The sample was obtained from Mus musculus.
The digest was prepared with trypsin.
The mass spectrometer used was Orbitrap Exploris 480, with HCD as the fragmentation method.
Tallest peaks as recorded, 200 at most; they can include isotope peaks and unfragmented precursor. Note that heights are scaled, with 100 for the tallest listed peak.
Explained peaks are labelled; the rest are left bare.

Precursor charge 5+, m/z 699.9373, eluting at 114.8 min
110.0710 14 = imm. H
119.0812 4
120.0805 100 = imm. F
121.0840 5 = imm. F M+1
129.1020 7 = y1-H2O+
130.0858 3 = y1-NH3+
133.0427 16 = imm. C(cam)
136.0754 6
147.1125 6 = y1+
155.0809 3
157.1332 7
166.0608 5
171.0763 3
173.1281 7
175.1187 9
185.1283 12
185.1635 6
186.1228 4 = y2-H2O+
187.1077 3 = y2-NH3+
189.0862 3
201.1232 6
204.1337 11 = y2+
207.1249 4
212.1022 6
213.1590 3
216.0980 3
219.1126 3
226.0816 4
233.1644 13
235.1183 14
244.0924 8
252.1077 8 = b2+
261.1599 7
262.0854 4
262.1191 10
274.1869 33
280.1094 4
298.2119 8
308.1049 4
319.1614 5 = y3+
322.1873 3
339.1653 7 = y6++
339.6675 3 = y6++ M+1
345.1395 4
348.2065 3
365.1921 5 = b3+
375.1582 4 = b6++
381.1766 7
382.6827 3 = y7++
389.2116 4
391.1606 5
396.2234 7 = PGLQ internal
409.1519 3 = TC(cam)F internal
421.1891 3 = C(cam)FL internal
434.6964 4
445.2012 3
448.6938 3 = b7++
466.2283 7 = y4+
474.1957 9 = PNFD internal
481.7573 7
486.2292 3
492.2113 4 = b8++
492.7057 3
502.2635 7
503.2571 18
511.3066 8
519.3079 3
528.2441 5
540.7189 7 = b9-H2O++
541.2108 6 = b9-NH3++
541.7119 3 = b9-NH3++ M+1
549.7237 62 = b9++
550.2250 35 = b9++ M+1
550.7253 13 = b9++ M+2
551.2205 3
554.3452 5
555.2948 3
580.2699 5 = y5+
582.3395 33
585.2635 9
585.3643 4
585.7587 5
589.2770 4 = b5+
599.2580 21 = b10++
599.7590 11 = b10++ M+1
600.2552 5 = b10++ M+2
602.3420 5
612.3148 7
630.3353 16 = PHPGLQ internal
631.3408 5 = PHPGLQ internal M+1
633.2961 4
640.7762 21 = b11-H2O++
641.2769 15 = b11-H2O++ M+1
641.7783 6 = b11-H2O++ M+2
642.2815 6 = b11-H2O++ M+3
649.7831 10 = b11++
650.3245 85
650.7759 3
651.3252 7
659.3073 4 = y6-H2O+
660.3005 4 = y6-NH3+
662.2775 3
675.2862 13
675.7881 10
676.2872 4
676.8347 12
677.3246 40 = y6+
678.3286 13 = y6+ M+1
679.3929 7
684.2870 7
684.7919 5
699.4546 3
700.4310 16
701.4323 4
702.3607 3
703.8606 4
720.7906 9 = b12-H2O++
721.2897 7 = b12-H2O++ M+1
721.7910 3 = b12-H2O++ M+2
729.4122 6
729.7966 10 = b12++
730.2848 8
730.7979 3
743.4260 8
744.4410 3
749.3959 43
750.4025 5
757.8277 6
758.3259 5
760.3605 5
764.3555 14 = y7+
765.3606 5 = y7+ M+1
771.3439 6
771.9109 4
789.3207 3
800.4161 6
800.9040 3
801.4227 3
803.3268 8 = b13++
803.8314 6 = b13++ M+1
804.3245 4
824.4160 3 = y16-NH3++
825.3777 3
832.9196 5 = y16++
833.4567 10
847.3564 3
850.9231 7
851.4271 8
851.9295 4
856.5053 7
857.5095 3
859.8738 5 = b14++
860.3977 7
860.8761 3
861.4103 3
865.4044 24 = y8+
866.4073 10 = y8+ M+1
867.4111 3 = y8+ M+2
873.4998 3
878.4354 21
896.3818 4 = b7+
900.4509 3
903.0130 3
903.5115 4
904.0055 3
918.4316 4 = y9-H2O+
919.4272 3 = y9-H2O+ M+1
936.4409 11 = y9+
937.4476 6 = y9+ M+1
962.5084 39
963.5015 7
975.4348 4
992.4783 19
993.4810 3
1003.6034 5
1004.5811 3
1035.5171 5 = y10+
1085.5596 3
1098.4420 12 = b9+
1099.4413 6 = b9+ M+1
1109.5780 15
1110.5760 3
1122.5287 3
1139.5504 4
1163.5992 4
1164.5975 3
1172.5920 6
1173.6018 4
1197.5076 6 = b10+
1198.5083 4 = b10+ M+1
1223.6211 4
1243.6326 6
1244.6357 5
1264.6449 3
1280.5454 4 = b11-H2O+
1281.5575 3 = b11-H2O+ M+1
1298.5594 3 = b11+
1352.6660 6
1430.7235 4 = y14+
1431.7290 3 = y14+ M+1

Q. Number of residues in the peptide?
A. The peptide has 31 residues.

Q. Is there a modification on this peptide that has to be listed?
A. Yes, the peptide is modified: carbamidomethylation on C6 and carbamidomethylation on C12.

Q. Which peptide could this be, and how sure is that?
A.
1) NHIHSC(cam)FSDVTC(cam)FLLPHPGLQVATSPNFDGK (99%)

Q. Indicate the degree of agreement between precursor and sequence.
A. The computed m/z is 699.9373; the error is therefore 0.0 ppm.

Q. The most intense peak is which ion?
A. mz=120.0805; ion=imm. F; description=the immonium ion of phenylalanine

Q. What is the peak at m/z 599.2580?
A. The m/z 599.2580 peak is b10++, meaning the first 10 residues (NHIHSCFSDV), charge 2+.